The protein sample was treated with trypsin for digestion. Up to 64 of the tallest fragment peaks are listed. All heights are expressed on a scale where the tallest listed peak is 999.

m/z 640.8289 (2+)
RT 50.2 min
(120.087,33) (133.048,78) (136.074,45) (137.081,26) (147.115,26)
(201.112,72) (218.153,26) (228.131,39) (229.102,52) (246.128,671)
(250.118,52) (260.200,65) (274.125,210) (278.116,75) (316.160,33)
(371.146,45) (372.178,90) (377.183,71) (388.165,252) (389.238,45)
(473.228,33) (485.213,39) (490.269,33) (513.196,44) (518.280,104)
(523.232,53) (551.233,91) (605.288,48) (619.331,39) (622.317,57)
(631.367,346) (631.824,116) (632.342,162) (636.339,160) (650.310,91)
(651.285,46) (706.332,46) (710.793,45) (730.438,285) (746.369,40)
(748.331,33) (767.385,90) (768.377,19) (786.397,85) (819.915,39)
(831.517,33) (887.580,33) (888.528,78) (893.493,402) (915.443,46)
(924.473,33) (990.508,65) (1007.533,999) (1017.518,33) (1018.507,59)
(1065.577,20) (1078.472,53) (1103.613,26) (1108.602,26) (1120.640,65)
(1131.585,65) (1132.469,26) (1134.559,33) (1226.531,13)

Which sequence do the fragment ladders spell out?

The precursor has m/z 640.8289 and charge 2+, which gives a neutral mass of 1279.643 Da.

y series | from C-terminus | start H2O + H+ (19.018):
y1 147.115: +128.097 = K
y2 260.200: +113.085 = L/I
y3 389.238: +129.038 = E
y4 518.280: +129.042 = E
y5 631.367: +113.087 = L/I
y6 730.438: +99.071 = V
y7 893.493: +163.055 = Y
y8 1007.533: +114.040 = N
From the last y ion up to MH+: 273.12 = perhaps C(+57.02) + L/I, or S + W (order unknown)

b ions: N-terminus first, starting mass one proton (1.007):
b2 274.125: +273.118 = perhaps C(+57.02) + L/I, or S + W (order unknown)
b3 388.165: +114.040 = N
b4 551.233: +163.068 = Y
b? 1134.559: +583.326 = a gap that this step does not resolve
Spacing between the final b ion and MH+ minus water: 128.08 = K

Sequence with mass gaps: <gap 273.118>NYVLEELK. L stands for leucine or isoleucine, which have the same mass.

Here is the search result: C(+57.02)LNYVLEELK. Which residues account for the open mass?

273.118: C(+57.02)L, 273.115 by calculation
Peptide mass: 1279.648 Da (calculated).

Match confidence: 99%
Fragment matches:
147.115	y1
260.200	y2
389.238	y3
518.280	y4
631.367	y5
730.438	y6
893.493	y7
1007.533	y8
1120.640	y9
274.125	b2
388.165	b3
551.233	b4
1134.559	b9
990.508	y8-NH3
1103.613	y9-NH3
246.128	a2
523.232	a4
631.824	precursor-H2O^2+
250.118	int(NY-CO)
278.116	int(NY)
372.178	int(LEE)
377.183	int(NYV)
490.269	int(LNYV)
136.074	imm Y